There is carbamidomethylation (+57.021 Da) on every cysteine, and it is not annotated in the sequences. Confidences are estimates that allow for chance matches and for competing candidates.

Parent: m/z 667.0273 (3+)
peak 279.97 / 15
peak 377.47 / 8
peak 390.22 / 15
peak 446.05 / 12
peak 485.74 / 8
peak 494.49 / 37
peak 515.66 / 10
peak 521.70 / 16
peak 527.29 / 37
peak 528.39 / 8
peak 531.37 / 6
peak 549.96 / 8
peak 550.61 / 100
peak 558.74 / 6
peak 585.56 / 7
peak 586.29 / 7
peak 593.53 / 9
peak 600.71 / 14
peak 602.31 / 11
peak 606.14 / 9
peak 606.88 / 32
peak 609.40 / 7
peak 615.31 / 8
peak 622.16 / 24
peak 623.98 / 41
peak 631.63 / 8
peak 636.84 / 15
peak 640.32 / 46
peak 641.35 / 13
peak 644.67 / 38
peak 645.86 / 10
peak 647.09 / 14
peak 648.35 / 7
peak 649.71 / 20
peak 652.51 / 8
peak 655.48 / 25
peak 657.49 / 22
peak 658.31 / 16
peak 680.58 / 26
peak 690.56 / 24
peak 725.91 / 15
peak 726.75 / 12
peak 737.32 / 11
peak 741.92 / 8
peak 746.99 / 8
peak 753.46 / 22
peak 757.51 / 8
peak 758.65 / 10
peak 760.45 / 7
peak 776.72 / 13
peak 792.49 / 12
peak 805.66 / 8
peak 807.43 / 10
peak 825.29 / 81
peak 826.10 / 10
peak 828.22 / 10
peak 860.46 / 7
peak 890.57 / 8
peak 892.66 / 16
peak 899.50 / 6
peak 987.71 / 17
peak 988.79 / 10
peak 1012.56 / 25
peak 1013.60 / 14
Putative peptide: [Ammonia-loss]-QAPAPTAHAALPHLLHASGR
Probability: 0.99
Modifications: ammonia loss on the N-terminus
Calculated monoisotopic mass: 1998.0548 Da
Bonds covered: 14 of 19
From protein: Fatty acid synthase (Fasn, P19096)
Organism: Mus musculus
Observed mass: 1998.060 Da
Residues the ladder does not order: Q1-P3, A17-R20
Ion assignments:
peak 279.97 / 15 unassigned
peak 377.47 / 8 y7^2
peak 390.22 / 15 y4
peak 446.05 / 12 unassigned
peak 485.74 / 8 unassigned
peak 494.49 / 37 y9^2
peak 515.66 / 10 unassigned
peak 521.70 / 16 unassigned
peak 527.29 / 37 y5
peak 528.39 / 8 y5+i
peak 531.37 / 6 b6-H2O
peak 549.96 / 8 unassigned
peak 550.61 / 100 y16^3 or y10^2
peak 558.74 / 6 unassigned
peak 585.56 / 7 unassigned
peak 586.29 / 7 y11^2
peak 593.53 / 9 unassigned
peak 600.71 / 14 unassigned
peak 602.31 / 11 b7-H2O
peak 606.14 / 9 unassigned
peak 606.88 / 32 unassigned
peak 609.40 / 7 unassigned
peak 615.31 / 8 unassigned
peak 622.16 / 24 y12^2
peak 623.98 / 41 b13^2
peak 631.63 / 8 unassigned
peak 636.84 / 15 unassigned
peak 640.32 / 46 y6
peak 641.35 / 13 y6+i
peak 644.67 / 38 unassigned
peak 645.86 / 10 unassigned
peak 647.09 / 14 unassigned
peak 648.35 / 7 unassigned
peak 649.71 / 20 unassigned
peak 652.51 / 8 unassigned
peak 655.48 / 25 unassigned
peak 657.49 / 22 unassigned
peak 658.31 / 16 unassigned
peak 680.58 / 26 b14^2
peak 690.56 / 24 y13^2
peak 725.91 / 15 y14^2
peak 726.75 / 12 unassigned
peak 737.32 / 11 unassigned
peak 741.92 / 8 unassigned
peak 746.99 / 8 unassigned
peak 753.46 / 22 y7
peak 757.51 / 8 b8
peak 758.65 / 10 unassigned
peak 760.45 / 7 unassigned
peak 776.72 / 13 y15^2
peak 792.49 / 12 unassigned
peak 805.66 / 8 b16^2
peak 807.43 / 10 unassigned
peak 825.29 / 81 y16^2
peak 826.10 / 10 unassigned
peak 828.22 / 10 unassigned
peak 860.46 / 7 y17^2
peak 890.57 / 8 y8
peak 892.66 / 16 unassigned
peak 899.50 / 6 b10
peak 987.71 / 17 y9
peak 988.79 / 10 y9+i
peak 1012.56 / 25 b11
peak 1013.60 / 14 b11+i

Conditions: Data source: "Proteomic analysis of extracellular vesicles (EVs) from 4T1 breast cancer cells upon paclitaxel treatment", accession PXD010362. The sample derives from Mus musculus. Experimental condition: strain: 4T1; material: extracellular vesicles; treatment: vehicle (cremophor); time: 72 h; medium: EV-depleted medium with 5% FBS. Instrument: LTQ Orbitrap Elite. MS2 resolution: low (0.5 m/z tolerance).